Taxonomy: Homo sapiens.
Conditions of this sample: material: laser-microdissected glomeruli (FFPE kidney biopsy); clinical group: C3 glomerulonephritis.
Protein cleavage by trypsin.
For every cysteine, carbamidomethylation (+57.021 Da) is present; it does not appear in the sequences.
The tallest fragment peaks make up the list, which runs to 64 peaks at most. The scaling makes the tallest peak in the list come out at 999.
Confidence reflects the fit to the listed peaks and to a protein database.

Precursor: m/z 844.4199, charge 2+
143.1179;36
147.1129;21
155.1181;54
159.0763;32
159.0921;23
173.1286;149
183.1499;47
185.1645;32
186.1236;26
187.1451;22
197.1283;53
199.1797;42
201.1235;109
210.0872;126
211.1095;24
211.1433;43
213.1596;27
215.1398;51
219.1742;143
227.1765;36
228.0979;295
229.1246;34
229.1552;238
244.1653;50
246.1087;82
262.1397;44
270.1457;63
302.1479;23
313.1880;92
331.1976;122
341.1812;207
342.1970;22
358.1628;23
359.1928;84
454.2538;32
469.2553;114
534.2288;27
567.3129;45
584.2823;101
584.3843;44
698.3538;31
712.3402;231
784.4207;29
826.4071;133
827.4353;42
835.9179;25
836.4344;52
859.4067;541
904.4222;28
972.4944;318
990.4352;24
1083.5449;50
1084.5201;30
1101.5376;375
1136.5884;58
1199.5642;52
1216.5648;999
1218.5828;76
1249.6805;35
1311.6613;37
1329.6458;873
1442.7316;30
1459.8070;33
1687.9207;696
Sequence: ASSIIDELFQDRFF
Certainty: 99%
PTMs: none
Mass error: -0.1 ppm
Cleavages seen: 10 of 13
Cleavage: one end was not made by the enzyme
Assigned peaks: y9 1216.5648; y10 1329.6458; y6 859.4067; y8 1101.5376; y7 972.4944; b3-H2O 228.0979; y5 712.3402; b4-H2O 341.1812; int. SI-CO 173.1286; a4 331.1976; y3 469.2553; int. SI 201.1235; y4 584.2823; b4 359.1928; b3 246.1087; int. II-CO 199.1797; int. II 227.1765; b2 159.0763; y11 1442.7316; int. IDE 358.1628